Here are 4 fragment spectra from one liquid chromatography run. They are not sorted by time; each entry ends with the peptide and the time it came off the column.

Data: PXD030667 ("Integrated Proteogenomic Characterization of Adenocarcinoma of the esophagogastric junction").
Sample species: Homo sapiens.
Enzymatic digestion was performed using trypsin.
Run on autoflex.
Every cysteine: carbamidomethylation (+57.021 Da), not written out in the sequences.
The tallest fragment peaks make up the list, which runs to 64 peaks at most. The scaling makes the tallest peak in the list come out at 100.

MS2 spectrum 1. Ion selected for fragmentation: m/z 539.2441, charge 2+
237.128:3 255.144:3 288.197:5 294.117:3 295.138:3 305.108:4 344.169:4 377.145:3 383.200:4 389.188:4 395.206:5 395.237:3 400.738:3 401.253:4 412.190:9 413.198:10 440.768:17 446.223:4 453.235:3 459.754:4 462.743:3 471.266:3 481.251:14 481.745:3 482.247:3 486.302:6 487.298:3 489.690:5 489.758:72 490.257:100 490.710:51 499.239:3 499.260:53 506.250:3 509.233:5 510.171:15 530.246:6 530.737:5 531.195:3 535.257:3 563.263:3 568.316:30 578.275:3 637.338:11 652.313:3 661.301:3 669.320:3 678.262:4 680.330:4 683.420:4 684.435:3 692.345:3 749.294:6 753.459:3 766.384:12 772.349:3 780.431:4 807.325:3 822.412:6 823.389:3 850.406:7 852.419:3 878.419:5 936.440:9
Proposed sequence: GRES[Phospho]PAAGPR 0.99
Annotated peaks: y2-NH3 at 255.144, y4-NH3 at 383.200, b4-H3PO4 at 412.190, y5 at 471.266, p-H3PO4++ at 490.257, b4 at 510.171, p-H2O++ at 530.246, p-NH3++ at 530.737, y6 at 568.316, y7-H3PO4 at 637.338, b6 at 678.262, b7 at 749.294, y8-H3PO4 at 766.384
RT (min): 7.9

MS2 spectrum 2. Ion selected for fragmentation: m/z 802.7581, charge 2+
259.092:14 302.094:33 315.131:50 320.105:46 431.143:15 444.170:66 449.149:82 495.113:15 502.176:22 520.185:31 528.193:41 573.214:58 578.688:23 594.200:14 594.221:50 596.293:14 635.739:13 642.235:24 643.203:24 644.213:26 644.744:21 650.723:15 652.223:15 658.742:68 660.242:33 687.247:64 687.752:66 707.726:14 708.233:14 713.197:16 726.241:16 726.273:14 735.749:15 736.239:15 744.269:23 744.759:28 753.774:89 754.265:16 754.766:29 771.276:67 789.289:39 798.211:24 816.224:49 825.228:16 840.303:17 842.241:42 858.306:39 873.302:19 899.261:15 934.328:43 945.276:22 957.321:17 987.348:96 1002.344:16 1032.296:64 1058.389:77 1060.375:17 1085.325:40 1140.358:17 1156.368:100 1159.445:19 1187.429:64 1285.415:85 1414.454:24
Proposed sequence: NAEEESES[Phospho]EAEEGD 0.99
Annotated peaks: int(EE) at 259.092, y3-H2O at 302.094, b3 at 315.131, y3 at 320.105, y4-H2O at 431.143, b4 at 444.170, y4 at 449.149, y5-H2O at 502.176, y5 at 520.185, b5 at 573.214, b6-H2O at 642.235, b6 at 660.242, p-H3PO4++ at 753.774, b7-H2O at 771.276, b7 at 789.289, y7-H2O at 798.211, y7 at 816.224, b8-H3PO4 at 858.306, y9-H3PO4 at 934.328, y8 at 945.276, b9-H3PO4 at 987.348, y9 at 1032.296, b10-H3PO4 at 1058.389, b9 at 1085.325, b10 at 1156.368, b11-H3PO4 at 1187.429, b11 at 1285.415, b12 at 1414.454
RT (min): 15.8

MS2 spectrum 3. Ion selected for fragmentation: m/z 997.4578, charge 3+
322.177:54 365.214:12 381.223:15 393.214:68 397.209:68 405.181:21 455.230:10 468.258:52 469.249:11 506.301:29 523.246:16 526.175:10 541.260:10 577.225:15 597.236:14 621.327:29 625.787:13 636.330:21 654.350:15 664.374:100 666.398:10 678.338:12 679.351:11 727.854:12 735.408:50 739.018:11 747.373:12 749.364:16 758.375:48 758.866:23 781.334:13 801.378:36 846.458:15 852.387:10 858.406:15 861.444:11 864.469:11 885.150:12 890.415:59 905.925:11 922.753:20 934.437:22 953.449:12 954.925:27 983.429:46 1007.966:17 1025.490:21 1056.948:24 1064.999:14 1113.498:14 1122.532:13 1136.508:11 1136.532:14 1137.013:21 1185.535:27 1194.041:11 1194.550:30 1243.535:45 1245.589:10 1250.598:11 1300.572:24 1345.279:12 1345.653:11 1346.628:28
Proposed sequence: [Gln->pyro-Glu]-QLPALDGSLM[Oxidation]GPES[Phospho]PPAQEEEAPVSPHK 0.99
Annotated peaks: b3 at 322.177, y3 at 381.223, b4 at 393.214, int(PALD) at 397.209, int(GSLM[Oxidation]) at 405.181, y4 at 468.258, b5 at 506.301, int(PALDGS) at 541.260, b6 at 621.327, y6 at 664.374, b7 at 678.338, y7 at 735.408, b8-H2O at 747.373, y14-H2O++ at 749.364, y14++ at 758.375, y8-H2O at 846.458, b9-NH3 at 861.444, y8 at 864.469, y17-H3PO4++ at 905.925, y26+++ at 922.753, y18-H3PO4++ at 934.437, y17++ at 954.925, y18++ at 983.429, y19-H3PO4++ at 1007.966, b10 at 1025.490, y19++ at 1056.948, y20++ at 1113.498, y10 at 1122.532, y22-H3PO4++ at 1136.532, y22++ at 1185.535, y23-H3PO4++ at 1194.041, y11 at 1250.598
RT (min): 55.6

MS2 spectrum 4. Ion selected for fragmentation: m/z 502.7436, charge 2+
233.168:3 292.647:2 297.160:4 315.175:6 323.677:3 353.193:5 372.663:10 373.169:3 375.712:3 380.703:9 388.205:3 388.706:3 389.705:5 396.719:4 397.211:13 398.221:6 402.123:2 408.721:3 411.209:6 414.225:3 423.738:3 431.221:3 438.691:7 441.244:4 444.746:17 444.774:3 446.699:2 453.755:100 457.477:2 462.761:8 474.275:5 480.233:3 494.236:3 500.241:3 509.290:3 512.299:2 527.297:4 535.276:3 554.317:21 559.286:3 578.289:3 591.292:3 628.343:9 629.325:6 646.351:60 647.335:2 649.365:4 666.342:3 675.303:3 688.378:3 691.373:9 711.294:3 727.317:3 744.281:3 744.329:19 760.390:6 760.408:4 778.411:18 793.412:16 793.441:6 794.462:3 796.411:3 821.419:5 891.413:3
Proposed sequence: LFHRHS[Phospho]K 0.99
Annotated peaks: a2 at 233.168, y5-H3PO4++ at 323.677, y3-H3PO4 at 353.193, y5++ at 372.663, b6-H3PO4++ at 380.703, y6-H3PO4++ at 397.211, b3 at 398.221, p-H3PO4++ at 453.755, p-NH3++ at 494.236, y4-H3PO4 at 509.290, b4 at 554.317, int(FHRH) at 578.289, y5-H3PO4 at 646.351, b5 at 691.373, y5-NH3 at 727.317, y5 at 744.329, b6-H3PO4 at 760.408, y6-H3PO4 at 793.412, y6 at 891.413
RT (min): 3.5